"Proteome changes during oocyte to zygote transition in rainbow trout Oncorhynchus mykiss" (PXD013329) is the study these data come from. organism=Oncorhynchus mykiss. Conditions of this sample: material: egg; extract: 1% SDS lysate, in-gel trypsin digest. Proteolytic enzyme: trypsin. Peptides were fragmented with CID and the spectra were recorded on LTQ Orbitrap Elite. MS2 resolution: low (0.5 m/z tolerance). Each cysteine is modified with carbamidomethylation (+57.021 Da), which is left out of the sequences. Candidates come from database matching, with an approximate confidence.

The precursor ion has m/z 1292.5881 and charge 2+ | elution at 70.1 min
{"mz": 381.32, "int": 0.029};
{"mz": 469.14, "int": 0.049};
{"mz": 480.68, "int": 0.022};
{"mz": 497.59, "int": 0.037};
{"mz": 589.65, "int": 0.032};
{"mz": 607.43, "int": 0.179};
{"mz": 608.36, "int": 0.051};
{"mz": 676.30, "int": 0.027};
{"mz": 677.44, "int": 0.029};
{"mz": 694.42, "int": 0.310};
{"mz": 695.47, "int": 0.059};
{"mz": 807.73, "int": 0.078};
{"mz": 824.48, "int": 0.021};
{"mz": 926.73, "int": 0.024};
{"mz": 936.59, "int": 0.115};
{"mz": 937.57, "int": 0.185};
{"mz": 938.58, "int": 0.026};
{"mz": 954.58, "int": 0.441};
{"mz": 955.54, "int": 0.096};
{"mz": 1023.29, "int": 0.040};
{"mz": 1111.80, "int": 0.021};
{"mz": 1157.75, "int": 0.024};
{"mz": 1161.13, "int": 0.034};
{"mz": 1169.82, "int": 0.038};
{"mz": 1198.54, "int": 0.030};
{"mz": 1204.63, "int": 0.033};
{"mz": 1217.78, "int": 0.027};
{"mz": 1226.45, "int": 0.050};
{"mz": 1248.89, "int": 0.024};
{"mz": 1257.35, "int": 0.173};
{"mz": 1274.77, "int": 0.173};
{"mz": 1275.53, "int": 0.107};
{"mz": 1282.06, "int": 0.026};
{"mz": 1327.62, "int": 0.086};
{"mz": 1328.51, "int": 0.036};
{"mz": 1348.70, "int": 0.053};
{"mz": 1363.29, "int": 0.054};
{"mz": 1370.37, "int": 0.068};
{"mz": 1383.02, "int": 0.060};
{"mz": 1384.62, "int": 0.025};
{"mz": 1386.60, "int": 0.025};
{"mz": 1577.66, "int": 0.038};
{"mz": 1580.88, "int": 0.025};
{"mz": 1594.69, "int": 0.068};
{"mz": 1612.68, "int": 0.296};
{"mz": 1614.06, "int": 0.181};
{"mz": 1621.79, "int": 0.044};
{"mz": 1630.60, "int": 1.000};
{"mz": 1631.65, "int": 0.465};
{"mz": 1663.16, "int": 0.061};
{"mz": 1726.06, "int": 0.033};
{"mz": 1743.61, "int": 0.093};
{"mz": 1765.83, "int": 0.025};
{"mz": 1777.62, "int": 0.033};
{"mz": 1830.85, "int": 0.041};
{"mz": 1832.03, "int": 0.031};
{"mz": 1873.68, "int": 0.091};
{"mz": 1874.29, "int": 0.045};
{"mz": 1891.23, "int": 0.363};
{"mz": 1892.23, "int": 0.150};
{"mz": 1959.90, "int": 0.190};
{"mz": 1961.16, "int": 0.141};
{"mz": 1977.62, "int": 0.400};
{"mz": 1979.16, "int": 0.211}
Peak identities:
- 607.43: y5
- 694.42: y6
- 1023.29: y9
- 1257.35: y11
- 1386.60: y12
- 1630.60: y14
- 1743.61: y15
- 1830.85: y16
- 954.58: b9
- 1198.54: b11
- 1327.62: b12
- 1891.23: b17
- 1977.62: b18
- 676.30: y6-H2O
- 1612.68: y14-H2O
- 824.48: b8-NH3
- 936.59: b9-H2O
- 937.57: b9-NH3
- 1873.68: b17-NH3
- 1959.90: b18-H2O
- 608.36: y5 13C
- 695.47: y6 13C
- 938.58: b9-NH3 13C
- 955.54: b9 13C
- 1328.51: b12 13C
- 1631.65: y14 13C
- 1832.03: y16 13C
- 1892.23: b17 13C
Assignment: LGVNLPCSLPFESM(ox)TDLSPFDDN
Match probability: 0.99
Modifications: oxidation on M14 | Precursor error: +4.2 ppm | Intensity explained: 71% | Cleavages seen: 8 of 22 | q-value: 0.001 | Observed mass: 2583.162 Da | Cleavage: one end was not made by the enzyme | Order not shown by the fragments: L1-C7, P10-F11, S13-M14, T15-L17, P19-N23